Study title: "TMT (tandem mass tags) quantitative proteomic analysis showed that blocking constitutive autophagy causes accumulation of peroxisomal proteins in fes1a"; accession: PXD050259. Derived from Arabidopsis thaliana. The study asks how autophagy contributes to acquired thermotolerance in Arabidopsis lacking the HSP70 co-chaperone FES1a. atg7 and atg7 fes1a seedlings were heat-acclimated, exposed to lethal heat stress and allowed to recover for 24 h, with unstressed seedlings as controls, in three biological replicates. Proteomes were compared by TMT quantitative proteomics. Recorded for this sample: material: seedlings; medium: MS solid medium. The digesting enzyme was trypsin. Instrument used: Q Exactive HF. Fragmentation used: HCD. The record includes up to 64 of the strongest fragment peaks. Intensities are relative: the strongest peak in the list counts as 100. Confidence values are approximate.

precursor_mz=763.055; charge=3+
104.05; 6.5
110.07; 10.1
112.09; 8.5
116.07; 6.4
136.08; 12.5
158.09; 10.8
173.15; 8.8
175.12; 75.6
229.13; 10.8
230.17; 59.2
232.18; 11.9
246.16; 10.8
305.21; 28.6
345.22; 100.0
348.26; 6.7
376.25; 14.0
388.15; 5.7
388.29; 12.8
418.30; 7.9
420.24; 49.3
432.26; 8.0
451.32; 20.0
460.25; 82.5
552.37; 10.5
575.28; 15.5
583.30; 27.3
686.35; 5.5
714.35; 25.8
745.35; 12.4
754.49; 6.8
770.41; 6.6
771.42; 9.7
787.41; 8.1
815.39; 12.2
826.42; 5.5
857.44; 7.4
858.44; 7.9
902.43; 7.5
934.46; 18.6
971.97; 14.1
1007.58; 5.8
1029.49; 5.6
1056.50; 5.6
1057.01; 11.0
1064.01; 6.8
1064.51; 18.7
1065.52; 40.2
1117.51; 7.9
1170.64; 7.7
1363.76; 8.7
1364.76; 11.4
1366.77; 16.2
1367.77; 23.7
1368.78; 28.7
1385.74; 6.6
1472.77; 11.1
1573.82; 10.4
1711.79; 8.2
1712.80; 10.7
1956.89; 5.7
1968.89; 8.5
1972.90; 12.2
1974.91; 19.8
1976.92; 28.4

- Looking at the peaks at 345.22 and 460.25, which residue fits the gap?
  That is a gap of 115.03, so it matches aspartate (D) (residue mass 115.03).

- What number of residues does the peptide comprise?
  Peptide length = 14 residues.

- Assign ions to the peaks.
  y1 175.12 | y2 246.16 | y3 345.22 | y4 460.25 | y5 575.28 | y6 1007.58 | y7 1170.64 | y9 1385.74 | y10 1472.77 | y11 1573.82 | y11++ 787.41 | y13++ 934.46 | b1 420.24 | b2 583.30 | b3 714.35 | b4 815.39 | b5 902.43 | b7 1117.51 | b11++ 971.97 | y1-NH3 158.09 | y2-NH3 229.13 | a3 686.35 | internal YK[TMTpro]DD 826.42 | Imm-M 104.05 | Imm-R-NH3 112.09 | Imm-Y 136.08 | intact tag 305.21

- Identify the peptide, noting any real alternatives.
  1) [TMTpro]-DYMTSSQYK[TMTpro]DDVAR, 0.99